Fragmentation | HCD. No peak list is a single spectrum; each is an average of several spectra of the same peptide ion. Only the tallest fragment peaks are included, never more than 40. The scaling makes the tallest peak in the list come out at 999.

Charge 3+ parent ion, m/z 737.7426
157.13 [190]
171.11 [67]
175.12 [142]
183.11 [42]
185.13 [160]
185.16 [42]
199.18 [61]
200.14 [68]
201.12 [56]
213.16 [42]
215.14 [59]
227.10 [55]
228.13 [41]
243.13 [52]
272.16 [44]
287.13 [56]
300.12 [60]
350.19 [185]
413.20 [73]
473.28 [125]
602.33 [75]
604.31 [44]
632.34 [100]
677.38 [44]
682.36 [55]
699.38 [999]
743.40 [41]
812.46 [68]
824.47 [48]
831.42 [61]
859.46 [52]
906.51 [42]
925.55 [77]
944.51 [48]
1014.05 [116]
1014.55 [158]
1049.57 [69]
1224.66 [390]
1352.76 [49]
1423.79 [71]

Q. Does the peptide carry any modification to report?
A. The answer is no.

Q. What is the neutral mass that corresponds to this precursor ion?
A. With 1.00728 as the proton mass, (m/z − 1.00728) × 3 = 2210.206 Da.

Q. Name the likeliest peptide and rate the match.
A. {"IASGAFQIAKPSDLIPELQGR": "99%"}

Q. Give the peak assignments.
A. 175.12 is y1; 473.28 is y4; 602.33 is y5; 699.38 is y6; 350.19 is y6++; 812.46 is y7; 925.55 is y8; 1224.66 is y11; 1352.76 is y12; 1423.79 is y13; 906.51 is y16++; 1014.05 is y19++; 1049.57 is y20++; 185.13 is b2; 272.16 is b3; 859.46 is b9; 682.36 is y6-NH3; 157.13 is a2; 200.14 is internal AK; 215.14 is internal EL-CO; 227.10 is internal PE; 243.13 is internal EL; 287.13 is internal ASGA; 300.12 is internal PSD; 413.20 is internal PSDL; 1014.55 is y19++ isotope

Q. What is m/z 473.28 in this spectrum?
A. Ion: y4. m/z: 473.28. Corresponds to the last 4 residues (LQGR), charge 1+.